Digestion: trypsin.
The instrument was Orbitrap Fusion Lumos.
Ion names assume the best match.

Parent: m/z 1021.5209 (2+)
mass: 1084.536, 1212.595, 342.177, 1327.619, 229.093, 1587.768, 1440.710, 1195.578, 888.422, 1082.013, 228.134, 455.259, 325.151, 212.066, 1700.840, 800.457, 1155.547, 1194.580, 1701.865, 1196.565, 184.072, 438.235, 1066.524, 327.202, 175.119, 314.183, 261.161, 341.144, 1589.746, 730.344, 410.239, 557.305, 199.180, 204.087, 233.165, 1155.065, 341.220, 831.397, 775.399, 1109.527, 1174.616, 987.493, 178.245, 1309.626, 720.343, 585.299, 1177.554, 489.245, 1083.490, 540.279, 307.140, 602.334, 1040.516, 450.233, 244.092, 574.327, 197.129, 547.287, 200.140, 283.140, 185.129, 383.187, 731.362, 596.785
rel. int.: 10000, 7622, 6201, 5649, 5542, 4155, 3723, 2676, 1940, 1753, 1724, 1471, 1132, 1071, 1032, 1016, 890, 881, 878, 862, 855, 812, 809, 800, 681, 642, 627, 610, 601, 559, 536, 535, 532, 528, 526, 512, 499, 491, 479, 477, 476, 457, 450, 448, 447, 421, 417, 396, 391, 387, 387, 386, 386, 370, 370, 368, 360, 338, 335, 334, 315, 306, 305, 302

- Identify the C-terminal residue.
  Residue: arginine (R).

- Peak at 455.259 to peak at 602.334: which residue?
  Observed 147.075, residue mass 147.068, matched to phenylalanine (F).

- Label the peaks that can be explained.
  175.119 (y1 +R); 730.344 (y6); 831.397 (y7 +T); 888.422 (y8 +G); 987.493 (y9 +V); 1084.536 (y10 +P); 1212.595 (y11 +Q); 1327.619 (y12 +D); 1440.710 (y13 +I); 1587.768 (y14 +F); 1700.840 (y15 +L); 229.093 (b2 +NN); 342.177 (b3 +L); 455.259 (b4 +L); 602.334 (b5 +F); 1066.524 (y10-H2O); 1194.580 (y11-H2O); 1195.578 (y11-NH3); 1309.626 (y12-H2O); 212.066 (b2-NH3); 325.151 (b3-NH3); 438.235 (b4-NH3); 585.299 (b5-NH3); 314.183 (a3); 197.129 (int(PV)); 200.140 (int(NL-CO)); 228.134 (int(NL)); 233.165 (int(LF-CO)); 244.092 (int(DQ)); 261.161 (int(LF)); 341.144 (int(DQP)); 341.220 (int(NLL))

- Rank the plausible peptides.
  NNLLFIDQPVGTGYSFTR
Confidence in the match: 99%
Next best: -

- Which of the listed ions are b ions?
  b2, b3, b4 and b5.